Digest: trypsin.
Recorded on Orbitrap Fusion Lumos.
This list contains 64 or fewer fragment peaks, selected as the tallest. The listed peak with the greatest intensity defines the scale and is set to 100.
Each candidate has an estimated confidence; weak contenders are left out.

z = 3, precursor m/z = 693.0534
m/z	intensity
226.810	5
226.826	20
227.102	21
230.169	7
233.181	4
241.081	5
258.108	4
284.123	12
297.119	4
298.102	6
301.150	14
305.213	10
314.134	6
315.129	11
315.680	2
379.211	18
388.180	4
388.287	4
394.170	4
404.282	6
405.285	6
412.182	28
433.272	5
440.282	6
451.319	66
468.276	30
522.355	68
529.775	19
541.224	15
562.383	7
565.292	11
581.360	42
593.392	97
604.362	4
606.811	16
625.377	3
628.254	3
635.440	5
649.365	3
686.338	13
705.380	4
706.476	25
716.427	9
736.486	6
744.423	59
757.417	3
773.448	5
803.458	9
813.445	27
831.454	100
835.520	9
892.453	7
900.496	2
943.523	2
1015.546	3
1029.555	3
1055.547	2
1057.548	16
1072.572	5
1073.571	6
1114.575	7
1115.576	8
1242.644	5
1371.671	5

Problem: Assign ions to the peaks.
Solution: y1 451.319, y2 522.355, y3 593.392, y4 706.476, y5 835.520, b1 468.276, b2 581.360, b3 744.423, b4 831.454, b6 1057.548, b7 1114.575, b9 1371.671, b4-H2O 813.445, a1 440.282, a3 716.427, a4 803.458, a6 1029.555, PE internal 227.102, QE internal 258.108, PEG internal 284.123, EGQ-H2O internal 297.119, SPE internal 314.134, EGQ internal 315.129, PEGQ internal 412.182, PEGQE internal 541.224, tag ion 305.213, b7 iso1 1115.576

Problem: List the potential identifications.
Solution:
1) (+304.21)-YLYSPEGQEIAAK(+304.21) [99%]

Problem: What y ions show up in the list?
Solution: y1, y2, y3, y4 and y5.

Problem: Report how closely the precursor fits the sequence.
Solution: Using the theoretical m/z of 693.0536, one obtains an error of -0.2 ppm.

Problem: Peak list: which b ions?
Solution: b1, b2, b3, b4, b6, b7 and b9.